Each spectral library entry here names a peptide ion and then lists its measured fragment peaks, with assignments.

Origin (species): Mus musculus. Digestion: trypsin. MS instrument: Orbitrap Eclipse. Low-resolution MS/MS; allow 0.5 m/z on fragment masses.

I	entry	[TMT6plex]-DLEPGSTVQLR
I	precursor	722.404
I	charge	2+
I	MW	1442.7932
#M/Z, Height, ion
230.19, 56, 
242.15, 7, 
248.22, 21, 
271.21, 7, y2-NH3
273.20, 21, 
307.21, 8, 
325.19, 8, 
329.23, 8, 
344.10, 10, 
345.12, 61, b1
365.29, 9, 
371.48, 9, 
376.25, 12, 
399.19, 11, y3-NH3
416.37, 9, y3
430.30, 18, a2
442.51, 9, 
445.22, 12, 
456.30, 9, 
458.44, 30, b2
508.09, 12, 
510.20, 7, 
515.21, 18, y4
559.28, 20, a3
570.62, 7, 
587.41, 82, b3
588.87, 9, 
591.56, 7, 
604.85, 10, 
635.37, 11, 
643.29, 25, 
647.42, 8, 
655.25, 8, 
657.71, 8, 
675.44, 8, 
690.35, 13, 
700.35, 15, 
713.57, 14, prec-H2O 2+
741.37, 13, b5
780.32, 8, 
782.06, 8, 
792.40, 7, 
796.09, 8, 
810.16, 12, 
828.42, 11, b6
840.35, 13, 
857.54, 100, y8
869.45, 7, 
871.58, 7, 
885.72, 8, 
911.49, 17, b7-H2O
929.49, 29, b7
986.51, 30, y9
996.74, 8, 
1028.57, 16, b8
1099.68, 42, y10
1156.54, 11, b9
1214.59, 9, 
1271.65, 9, 
1285.85, 12, 
1286.62, 39, 
1287.66, 18, 
1288.59, 16, 
1289.59, 41, 
Estimated confidence: firm

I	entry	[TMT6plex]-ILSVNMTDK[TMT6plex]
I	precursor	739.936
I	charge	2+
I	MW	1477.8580
#M/Z, Height, ion
229.28, 4, 
230.24, 100, 
231.12, 3, 
246.12, 1, 
248.22, 2, 
301.16, 2, 
313.33, 2, 
315.32, 34, a1
316.30, 2, 
330.31, 2, 
342.32, 6, 
343.34, 43, b1
344.20, 3, 
376.32, 50, y1
377.35, 3, y1 M+1
412.33, 1, 
414.38, 1, 
428.44, 4, a2
456.36, 28, b2
457.37, 2, b2 M+1
474.31, 1, y2-NH3
491.32, 9, y2
515.47, 4, a3
525.45, 6, b3-H2O
543.40, 30, b3
544.37, 2, b3 M+1
574.31, 1, 
592.38, 13, y3
614.48, 6, a4
624.58, 6, b4-H2O
642.62, 12, b4
659.59, 1, 
717.87, 2, 
723.48, 11, y4
728.58, 2, a5
731.23, 8, 
756.64, 18, b5
820.42, 3, y5-NH3
837.59, 19, y5
848.45, 1, 
859.72, 3, 
887.55, 7, b6
936.54, 8, y6
979.52, 1, 
988.58, 5, b7
1005.56, 2, y7-H2O
1023.56, 19, y7
1024.40, 2, y7 M+1
1086.57, 1, b8-NH3
1103.62, 14, b8
1104.60, 2, b8 M+1
1118.69, 2, y8-H2O
1121.63, 4, 
1136.63, 23, y8
1137.59, 3, y8 M+1
1249.71, 6, 
1304.69, 3, 
1306.72, 3, 
1320.72, 5, 
1321.75, 19, 
1322.77, 8, 
1323.79, 11, 
1324.74, 15, 
1325.67, 3, 
Estimated confidence: firm